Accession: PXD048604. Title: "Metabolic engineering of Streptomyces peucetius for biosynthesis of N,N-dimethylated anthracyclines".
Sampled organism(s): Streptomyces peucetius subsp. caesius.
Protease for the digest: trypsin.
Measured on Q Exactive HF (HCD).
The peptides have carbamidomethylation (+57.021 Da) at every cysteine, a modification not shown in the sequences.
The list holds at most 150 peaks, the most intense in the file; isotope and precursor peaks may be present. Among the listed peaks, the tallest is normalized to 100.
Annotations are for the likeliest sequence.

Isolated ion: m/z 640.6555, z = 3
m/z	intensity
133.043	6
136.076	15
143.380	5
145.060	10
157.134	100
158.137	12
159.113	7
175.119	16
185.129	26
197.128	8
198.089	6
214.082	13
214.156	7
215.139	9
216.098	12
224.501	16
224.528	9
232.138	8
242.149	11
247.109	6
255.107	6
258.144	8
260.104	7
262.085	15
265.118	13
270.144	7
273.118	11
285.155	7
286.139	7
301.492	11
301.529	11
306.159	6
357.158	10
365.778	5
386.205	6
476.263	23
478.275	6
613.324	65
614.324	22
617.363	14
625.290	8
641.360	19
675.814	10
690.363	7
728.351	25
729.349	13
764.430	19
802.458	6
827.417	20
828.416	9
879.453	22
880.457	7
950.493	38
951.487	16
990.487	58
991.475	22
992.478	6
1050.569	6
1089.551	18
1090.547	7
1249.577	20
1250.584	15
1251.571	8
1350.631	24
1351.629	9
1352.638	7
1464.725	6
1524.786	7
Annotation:
imm. C(cam) 133.043
imm. Y 136.076
a2 157.134
a2 13C 158.137
y1 175.119
b2 185.129
int LT-H2O 197.128
int SQ-H2O 198.089
a3 214.156
int LT 215.139
int SQ 216.098
b3 242.149
int GSQ-H2O 255.107
int IGS 258.144
int CV 260.104
int TC 262.085
int GSQ 273.118
y2 306.159
int IGSQ 386.205
y4 476.263
y5 613.324
y5 13C 614.324
y10++ 625.290
y11++ 675.814
y6 728.351
y6 13C 729.349
y7 827.417
y7 13C 828.416
y8 990.487
y9 1089.551
y9 13C 1090.547
y10 1249.577
y10 13C 1250.584
y11 1350.631
y11 13C 1351.629
y11 13C2 1352.638
First choice: AIGSQLTCVYVDHGLMR (prob. 0.99)
Formula: C82H134N24O25S2 | Calculated mass: 1918.9393 Da | Matched intensity: 64% | Bonds covered: 12 of 16 | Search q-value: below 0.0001 | Source protein: GMP synthase [glutamine-hydrolyzing] (guaA, A0ABY6IA81) | Protein positions: 245-261 | Taxon: Streptomyces peucetius | Residues the ladder does not order: A1-I2, S4-L6, G14-L15
Probably co-isolated: GSSVADFVEITR, charge 2, m/z 640.83; its peaks: b2 145.060, y5 617.363, y6 764.430, y7 879.453, y8 950.493